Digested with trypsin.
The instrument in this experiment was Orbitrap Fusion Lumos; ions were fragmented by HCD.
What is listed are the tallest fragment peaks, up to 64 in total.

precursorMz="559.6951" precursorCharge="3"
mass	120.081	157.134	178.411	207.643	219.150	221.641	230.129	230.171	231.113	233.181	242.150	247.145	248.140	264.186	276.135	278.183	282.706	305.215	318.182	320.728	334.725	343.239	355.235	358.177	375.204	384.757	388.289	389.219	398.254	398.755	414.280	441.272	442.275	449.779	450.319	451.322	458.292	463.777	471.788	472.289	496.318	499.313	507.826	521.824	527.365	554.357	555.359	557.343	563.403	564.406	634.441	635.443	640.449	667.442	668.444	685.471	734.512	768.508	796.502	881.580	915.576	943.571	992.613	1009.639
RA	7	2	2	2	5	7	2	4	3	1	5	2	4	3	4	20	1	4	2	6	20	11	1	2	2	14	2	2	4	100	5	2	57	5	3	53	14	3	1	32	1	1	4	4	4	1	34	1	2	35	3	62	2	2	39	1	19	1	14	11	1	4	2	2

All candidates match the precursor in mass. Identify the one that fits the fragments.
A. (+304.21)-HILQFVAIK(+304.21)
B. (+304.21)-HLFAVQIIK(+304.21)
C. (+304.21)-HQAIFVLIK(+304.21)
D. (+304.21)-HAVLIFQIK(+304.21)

Final answer: A, (+304.21)-HILQFVAIK(+304.21). Matching b and y ions: 19 for A, 8 for B, 6 for C and 6 for D.

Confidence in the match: 0.99
Assigned peaks:
b4²⁺ 398.755
y3 635.443
b1 442.275
y1 451.322
b3 668.444
y2 564.406
b2 555.359
b5²⁺ 472.289
b3²⁺ 334.725
b2²⁺ 278.183
y4 734.512
b4 796.502
y5 881.580
imm(F) 120.081
b1²⁺ 221.641
int LQ 242.150
a1 414.280
int FV-CO 219.150
b5 943.571
b6²⁺ 521.824
a2 527.365
int QF-CO 248.140
whole tag 305.215
int QF 276.135
b5-NH3²⁺ 463.777
int FV 247.145
a3 640.449
int QFV 375.204
int FVA 318.182
y6 1009.639
y6-NH3 992.613
int LQF 389.219
a5 915.576
a4 768.508
b7²⁺ 557.343
y2²⁺ 282.706
int ILQ 355.235